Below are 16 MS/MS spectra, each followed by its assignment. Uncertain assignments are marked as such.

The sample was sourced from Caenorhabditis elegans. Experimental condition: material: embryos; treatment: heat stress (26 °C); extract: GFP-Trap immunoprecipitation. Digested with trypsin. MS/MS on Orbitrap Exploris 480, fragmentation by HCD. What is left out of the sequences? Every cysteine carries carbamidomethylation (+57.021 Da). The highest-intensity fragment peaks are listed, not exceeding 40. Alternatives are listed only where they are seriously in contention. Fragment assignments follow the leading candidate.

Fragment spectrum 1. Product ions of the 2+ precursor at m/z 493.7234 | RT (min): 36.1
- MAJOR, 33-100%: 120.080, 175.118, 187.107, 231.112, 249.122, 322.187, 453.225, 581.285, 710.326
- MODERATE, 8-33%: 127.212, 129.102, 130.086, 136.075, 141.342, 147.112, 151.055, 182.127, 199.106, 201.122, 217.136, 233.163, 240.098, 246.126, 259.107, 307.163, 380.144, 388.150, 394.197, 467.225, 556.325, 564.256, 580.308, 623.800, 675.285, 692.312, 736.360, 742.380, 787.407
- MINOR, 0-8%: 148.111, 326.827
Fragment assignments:
m/z 175.118: y1+
m/z 322.187: y2+
m/z 453.225: y3+
m/z 581.285: y4+
m/z 710.326: y5+
m/z 564.256: y4-NH3+
m/z 692.312: y5-H2O+
m/z 259.107: b2-H2O+
m/z 388.150: b3-H2O+
m/z 249.122: a2+
m/z 120.080: immonium F
Top hit: EFEQMFR
Confidence: 0.95
Modified residues: none
Calculated mass: 985.4328 Da

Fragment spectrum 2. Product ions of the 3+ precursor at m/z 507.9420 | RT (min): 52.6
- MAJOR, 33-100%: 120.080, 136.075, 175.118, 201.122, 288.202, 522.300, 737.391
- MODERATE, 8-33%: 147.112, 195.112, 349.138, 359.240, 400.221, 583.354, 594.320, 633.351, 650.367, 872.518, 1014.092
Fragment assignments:
m/z 175.118: y1+
m/z 288.202: y2+
m/z 359.240: y3+
m/z 522.300: y4+
m/z 650.367: y5+
m/z 737.391: y6+
m/z 583.354: b5+
m/z 136.075: immonium Y
Top hit: QILDLAMSQYAIR
Confidence: 0.99
Modified residues: none
Calculated mass: 1520.8021 Da

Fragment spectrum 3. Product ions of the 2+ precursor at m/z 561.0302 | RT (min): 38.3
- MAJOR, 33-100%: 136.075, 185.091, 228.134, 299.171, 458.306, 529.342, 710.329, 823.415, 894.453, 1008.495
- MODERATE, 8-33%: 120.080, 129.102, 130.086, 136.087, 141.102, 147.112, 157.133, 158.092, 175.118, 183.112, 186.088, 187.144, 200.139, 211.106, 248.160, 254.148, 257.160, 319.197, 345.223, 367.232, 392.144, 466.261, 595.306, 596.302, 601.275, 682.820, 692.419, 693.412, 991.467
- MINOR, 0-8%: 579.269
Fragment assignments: none made
Top hit: unidentified

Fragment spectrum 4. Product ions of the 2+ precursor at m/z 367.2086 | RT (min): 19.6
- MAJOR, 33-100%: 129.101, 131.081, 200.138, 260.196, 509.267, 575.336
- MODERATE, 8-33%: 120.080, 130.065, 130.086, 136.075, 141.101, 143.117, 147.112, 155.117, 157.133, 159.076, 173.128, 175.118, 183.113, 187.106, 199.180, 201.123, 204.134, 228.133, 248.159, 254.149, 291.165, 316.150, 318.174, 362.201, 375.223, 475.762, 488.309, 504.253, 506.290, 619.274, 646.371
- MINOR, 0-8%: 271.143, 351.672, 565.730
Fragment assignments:
m/z 147.112: y1+
m/z 260.196: y2+
m/z 375.223: y3+
m/z 488.309: y4+
m/z 575.336: y5+
m/z 646.371: y6+
m/z 159.076: b2+
m/z 129.101: y1-H2O+
m/z 130.086: y1-NH3+
m/z 131.081: a2+
m/z 316.150: internal SLD
Top hit: SASLDLK
Confidence: 0.95
Modified residues: none
Calculated mass: 732.4018 Da

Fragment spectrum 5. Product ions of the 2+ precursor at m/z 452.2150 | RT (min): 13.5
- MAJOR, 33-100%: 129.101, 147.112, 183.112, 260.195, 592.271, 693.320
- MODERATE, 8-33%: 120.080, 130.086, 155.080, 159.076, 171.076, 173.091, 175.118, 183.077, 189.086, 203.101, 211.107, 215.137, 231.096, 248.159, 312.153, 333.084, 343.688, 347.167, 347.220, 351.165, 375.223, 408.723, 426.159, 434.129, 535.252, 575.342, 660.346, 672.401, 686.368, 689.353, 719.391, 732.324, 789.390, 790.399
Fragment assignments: none made
Top hit: unknown

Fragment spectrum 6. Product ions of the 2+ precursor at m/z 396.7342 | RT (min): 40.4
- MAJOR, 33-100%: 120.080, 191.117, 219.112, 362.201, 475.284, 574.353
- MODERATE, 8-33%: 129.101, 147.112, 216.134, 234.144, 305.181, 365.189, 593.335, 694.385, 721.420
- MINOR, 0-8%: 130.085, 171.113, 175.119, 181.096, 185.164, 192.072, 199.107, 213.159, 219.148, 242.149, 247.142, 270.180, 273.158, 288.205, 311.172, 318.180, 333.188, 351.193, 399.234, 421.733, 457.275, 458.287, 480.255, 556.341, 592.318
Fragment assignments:
m/z 147.112: y1+
m/z 475.284: y4+
m/z 574.353: y5+
m/z 721.420: y6+
m/z 219.112: b2+
m/z 318.180: b3+
m/z 129.101: y1-H2O+
m/z 130.085: y1-NH3+
m/z 457.275: y4-H2O+
m/z 556.341: y5-H2O+
m/z 191.117: a2+
m/z 219.148: internal FV-CO
m/z 247.142: internal FV
m/z 120.080: immonium F
Top hit: AFVEKAK
Confidence: 0.50

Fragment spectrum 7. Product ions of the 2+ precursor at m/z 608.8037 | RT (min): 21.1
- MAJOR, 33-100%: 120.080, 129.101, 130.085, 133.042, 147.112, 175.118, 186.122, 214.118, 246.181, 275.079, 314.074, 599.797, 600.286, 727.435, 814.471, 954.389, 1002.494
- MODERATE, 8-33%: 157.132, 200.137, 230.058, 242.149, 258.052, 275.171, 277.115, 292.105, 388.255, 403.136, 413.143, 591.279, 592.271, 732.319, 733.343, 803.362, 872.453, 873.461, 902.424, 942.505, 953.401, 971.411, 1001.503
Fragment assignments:
m/z 147.112: y1+
m/z 275.171: y2+
m/z 388.255: y3+
m/z 727.435: y6+
m/z 814.471: y7+
m/z 275.079: b2+
m/z 403.136: b3+
m/z 129.101: y1-H2O+
m/z 130.085: y1-NH3+
m/z 258.052: b2-NH3+
m/z 133.042: a1+
m/z 599.797: precursor-H2O++
m/z 600.286: precursor-NH3++
Top hit: CNQSPELLQK
Confidence: 0.90
Modified residues: only the fixed ones
Calculated mass: 1215.5918 Da

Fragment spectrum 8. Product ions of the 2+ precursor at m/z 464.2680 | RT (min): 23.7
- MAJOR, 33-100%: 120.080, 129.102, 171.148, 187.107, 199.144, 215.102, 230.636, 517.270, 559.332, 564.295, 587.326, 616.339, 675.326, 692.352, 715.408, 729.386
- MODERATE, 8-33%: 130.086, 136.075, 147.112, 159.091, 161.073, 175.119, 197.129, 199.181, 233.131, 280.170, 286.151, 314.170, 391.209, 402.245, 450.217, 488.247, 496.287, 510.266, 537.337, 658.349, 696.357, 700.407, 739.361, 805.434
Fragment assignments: none made
Top hit: not identified

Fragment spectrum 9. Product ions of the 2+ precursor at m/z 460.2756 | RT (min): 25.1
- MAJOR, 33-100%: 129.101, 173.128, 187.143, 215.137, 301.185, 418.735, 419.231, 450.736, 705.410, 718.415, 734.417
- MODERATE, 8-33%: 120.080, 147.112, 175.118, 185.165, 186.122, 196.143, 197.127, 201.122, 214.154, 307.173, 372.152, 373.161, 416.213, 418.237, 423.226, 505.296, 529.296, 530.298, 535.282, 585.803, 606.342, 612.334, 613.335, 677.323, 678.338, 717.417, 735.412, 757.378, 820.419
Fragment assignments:
m/z 147.112: y1+
m/z 505.296: y5+
m/z 606.342: y6+
m/z 705.410: y7+
m/z 215.137: b2+
m/z 129.101: y1-H2O+
m/z 201.122: y4-NH3++
m/z 197.127: b2-H2O+
m/z 187.143: a2+
Top hit: TLVTSASLK
Confidence: 0.85
Modified residues: none
Calculated mass: 918.5386 Da

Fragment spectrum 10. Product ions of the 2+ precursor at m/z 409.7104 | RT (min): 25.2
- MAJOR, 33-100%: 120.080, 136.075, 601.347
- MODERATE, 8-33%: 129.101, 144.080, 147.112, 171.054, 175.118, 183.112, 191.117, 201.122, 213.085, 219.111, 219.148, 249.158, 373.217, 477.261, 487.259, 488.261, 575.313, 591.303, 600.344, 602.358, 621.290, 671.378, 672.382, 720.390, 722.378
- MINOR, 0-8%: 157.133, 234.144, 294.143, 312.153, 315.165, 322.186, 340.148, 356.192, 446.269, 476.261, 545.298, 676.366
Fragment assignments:
m/z 175.118: y1+
m/z 476.261: y4+
m/z 201.122: a2+
m/z 315.165: a3+
m/z 120.080: immonium F
Top hit: EVNPFGR
Confidence: 0.25
Other candidates: M[Oxidation]AHKTSK, probability 0.10

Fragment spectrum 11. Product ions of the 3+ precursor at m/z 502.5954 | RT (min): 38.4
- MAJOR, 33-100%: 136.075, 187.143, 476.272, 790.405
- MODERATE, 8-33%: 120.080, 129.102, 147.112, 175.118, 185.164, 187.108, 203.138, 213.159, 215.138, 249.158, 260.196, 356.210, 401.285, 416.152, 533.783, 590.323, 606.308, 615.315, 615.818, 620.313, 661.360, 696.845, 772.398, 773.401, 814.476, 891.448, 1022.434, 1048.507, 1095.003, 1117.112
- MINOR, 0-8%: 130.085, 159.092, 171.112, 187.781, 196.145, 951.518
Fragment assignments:
m/z 175.118: y1+
m/z 401.285: y3+
m/z 814.476: y7+
m/z 476.272: y8++
m/z 533.783: y9++
m/z 615.315: y10++
m/z 696.845: y11++
m/z 606.308: y10-H2O++
m/z 249.158: a2+
m/z 416.152: internal YDH
m/z 136.075: immonium Y
m/z 615.818: y10++ iso1
Top hit: LYYDHGDQLLLR
Confidence: 0.98
Modified residues: none
Calculated mass: 1504.7674 Da

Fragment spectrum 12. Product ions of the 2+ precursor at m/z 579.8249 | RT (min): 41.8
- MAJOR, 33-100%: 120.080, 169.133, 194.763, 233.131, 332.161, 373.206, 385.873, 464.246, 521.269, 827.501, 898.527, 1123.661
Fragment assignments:
m/z 373.206: y3+
m/z 827.501: y7+
m/z 898.527: y8+
m/z 332.161: b3+
m/z 233.131: a2+
Top hit: M[Oxidation]IAIEVLPEK
Confidence: 0.70

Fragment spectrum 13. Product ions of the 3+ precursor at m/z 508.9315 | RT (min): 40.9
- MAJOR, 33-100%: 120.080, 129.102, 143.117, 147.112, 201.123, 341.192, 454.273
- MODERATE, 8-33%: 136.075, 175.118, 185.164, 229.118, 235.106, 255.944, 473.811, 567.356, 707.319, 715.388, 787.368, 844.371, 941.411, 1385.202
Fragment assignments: none made
Top hit: no confident match

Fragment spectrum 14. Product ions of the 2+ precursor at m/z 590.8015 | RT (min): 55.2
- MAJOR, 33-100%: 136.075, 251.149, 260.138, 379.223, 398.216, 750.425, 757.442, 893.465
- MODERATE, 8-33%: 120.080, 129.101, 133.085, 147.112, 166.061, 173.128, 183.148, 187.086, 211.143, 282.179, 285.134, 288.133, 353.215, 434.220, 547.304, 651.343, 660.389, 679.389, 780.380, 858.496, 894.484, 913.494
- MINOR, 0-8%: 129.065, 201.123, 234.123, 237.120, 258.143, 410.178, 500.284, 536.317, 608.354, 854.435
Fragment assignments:
m/z 536.317: y4+
m/z 651.343: y5+
m/z 780.380: y6+
m/z 893.465: y7+
m/z 288.133: b2+
m/z 260.138: a2+
m/z 120.080: immonium F
Top hit: TWIEDFITR
Confidence: 0.75

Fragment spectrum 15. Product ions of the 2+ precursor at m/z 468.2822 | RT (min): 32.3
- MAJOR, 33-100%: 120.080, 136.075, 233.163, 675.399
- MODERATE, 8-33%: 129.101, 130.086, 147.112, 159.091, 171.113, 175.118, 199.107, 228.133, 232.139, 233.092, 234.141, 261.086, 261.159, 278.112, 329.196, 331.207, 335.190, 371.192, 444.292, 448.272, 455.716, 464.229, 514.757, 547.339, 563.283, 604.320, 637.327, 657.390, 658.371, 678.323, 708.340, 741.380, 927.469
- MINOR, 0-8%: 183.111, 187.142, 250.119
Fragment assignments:
m/z 147.112: y1+
m/z 234.141: y2+
m/z 335.190: y3+
m/z 448.272: y4+
m/z 547.339: y5+
m/z 675.399: y6+
m/z 261.159: b2+
m/z 129.101: y1-H2O+
m/z 130.086: y1-NH3+
m/z 657.390: y6-H2O+
m/z 658.371: y6-NH3+
m/z 329.196: y6-H2O++
m/z 233.163: a2+
m/z 228.133: internal QV
m/z 120.080: immonium F
Top hit: FIQVITSK
Confidence: 0.99
Modified residues: none
Calculated mass: 934.5488 Da

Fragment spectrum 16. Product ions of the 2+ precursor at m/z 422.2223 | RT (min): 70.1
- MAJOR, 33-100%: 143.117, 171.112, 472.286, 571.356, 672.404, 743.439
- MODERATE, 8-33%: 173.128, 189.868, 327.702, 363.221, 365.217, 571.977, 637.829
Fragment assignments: none made
Top hit: no peptide assigned